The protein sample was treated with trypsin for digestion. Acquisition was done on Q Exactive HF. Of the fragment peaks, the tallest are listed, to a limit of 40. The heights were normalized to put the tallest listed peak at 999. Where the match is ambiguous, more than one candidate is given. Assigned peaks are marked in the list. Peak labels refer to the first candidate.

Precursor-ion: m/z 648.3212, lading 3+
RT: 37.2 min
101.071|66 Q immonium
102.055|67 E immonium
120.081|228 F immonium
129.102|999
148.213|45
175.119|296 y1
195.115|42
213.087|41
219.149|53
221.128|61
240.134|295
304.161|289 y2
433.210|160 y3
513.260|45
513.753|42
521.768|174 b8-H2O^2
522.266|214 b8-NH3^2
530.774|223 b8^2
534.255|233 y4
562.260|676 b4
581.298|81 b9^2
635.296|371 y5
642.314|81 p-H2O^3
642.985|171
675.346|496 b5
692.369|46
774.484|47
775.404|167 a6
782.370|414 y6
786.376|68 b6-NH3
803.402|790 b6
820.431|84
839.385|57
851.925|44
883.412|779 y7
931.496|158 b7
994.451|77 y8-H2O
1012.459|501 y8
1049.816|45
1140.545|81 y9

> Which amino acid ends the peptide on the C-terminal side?
R, that is, arginine.

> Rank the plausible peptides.
RFEELQKETFTTEER (0.99)

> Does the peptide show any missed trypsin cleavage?
2 found, after R1 and K7.

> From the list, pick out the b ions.
b4, b5, b6, b7, b8 and b9.

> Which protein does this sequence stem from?
2-oxoadipate dehydrogenase complex component E1 (DHTKD1, Q96HY7), residues 149 to 163.